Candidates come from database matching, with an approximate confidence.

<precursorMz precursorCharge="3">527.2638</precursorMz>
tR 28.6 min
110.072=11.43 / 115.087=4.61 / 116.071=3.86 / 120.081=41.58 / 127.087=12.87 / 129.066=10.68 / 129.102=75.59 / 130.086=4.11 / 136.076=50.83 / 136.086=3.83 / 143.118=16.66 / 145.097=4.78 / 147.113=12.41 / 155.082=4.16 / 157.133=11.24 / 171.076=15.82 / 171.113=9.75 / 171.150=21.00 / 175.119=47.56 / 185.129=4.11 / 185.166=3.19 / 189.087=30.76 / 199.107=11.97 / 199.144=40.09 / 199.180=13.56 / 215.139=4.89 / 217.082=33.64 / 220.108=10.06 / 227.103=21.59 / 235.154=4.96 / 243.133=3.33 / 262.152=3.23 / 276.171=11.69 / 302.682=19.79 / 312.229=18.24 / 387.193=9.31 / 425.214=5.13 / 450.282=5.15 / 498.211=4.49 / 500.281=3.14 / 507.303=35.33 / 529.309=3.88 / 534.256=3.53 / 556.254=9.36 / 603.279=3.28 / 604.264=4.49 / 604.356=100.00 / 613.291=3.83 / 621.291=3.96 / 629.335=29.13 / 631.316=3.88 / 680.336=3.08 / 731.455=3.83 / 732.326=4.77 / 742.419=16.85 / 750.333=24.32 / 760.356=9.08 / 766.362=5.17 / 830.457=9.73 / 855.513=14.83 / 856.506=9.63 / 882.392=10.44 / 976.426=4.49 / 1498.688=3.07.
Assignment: TDFKEEPEPGFKR
Confidence in the match: very strong
Modified residues: none
Theoretical neutral mass: 1578.7678 Da
Share of listed intensity explained: 39%
Backbone bonds with an ion: 7 of 12
From protein: Glutamine--tRNA ligase (QARS1, P47897)
Position in protein: 617-629
Species: Homo sapiens
Residues the ladder does not order: T1-D2, F3-E5, P7-E8, F11-K12
Peak annotations: 604.356 y5, 175.119 y1, 120.081 immonium F, 507.303 y4, 217.082 b2, 189.087 a2, 750.333 b6, 302.682 y5++, 830.457 y7, 450.282 y3, 732.326 b6-H2O, 604.264 b5-NH3, 976.426 b8, 621.291 b5, 534.256 int(FKEE), 603.279 b5-H2O

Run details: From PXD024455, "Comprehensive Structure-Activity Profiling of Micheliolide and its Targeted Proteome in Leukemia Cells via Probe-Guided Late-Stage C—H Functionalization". The sample analysed here came from Homo sapiens. Sample conditions: strain: M9-ENL1; material: cell lysate; extract: neutravidin pull-down with biotinylated micheliolide probe. The sample was digested using trypsin. How were the spectra acquired? On Q Exactive Plus, using HCD.